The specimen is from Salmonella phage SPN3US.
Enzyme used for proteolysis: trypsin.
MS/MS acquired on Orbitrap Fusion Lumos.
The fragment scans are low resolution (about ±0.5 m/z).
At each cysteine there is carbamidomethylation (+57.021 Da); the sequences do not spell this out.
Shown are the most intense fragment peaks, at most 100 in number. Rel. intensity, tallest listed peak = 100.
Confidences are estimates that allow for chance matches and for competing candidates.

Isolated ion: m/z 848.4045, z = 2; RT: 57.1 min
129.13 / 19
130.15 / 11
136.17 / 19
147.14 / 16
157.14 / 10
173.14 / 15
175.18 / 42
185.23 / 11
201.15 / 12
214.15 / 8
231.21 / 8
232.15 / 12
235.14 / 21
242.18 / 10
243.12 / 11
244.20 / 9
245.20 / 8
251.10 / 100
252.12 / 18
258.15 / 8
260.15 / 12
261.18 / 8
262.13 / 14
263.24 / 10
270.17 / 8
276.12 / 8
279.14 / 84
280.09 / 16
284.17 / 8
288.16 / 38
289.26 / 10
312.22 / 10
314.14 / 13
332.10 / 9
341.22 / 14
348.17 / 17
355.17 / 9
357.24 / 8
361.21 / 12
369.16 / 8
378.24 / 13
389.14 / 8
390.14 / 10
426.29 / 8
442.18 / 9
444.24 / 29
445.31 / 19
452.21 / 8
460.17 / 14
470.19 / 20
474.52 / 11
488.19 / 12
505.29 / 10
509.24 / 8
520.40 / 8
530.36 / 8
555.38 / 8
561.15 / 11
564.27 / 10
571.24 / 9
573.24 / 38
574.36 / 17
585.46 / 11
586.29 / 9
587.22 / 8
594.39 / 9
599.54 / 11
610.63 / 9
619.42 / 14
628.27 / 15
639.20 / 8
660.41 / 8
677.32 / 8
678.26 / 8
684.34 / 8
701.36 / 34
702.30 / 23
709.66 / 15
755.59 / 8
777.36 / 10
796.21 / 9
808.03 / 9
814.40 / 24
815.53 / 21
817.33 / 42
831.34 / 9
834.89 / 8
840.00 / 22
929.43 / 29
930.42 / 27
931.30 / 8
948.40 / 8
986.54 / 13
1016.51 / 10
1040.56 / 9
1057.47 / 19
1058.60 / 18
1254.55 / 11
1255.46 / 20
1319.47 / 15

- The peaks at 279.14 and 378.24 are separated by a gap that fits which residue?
  They sit 99.10 apart, and that matches valine (V) (residue mass 99.07).

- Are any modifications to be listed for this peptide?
  Yes. On the peptide: oxidation on M6.

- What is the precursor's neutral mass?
  The calculation (m/z − 1.00728) × 2 returns 1694.794 Da.

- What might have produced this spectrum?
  {"DYVGGM[+15.9949]QDLQEGVIR": "99%"}

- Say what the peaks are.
  immonium Y (136.17) | y1 (175.18) | a2 (251.10) | y2-H2O (270.17) | b2 (279.14) | y2 (288.16) | b3 (378.24) | y4-H2O (426.29) | y4 (444.24) | y9-H2O++ (520.40) | y5-H2O (555.38) | y5 (573.24) | y5 isotope (574.36) | b6 (639.20) | y6-NH3 (684.34) | y6 (701.36) | y7 (814.40) | y8 (929.43) | y9 (1057.47)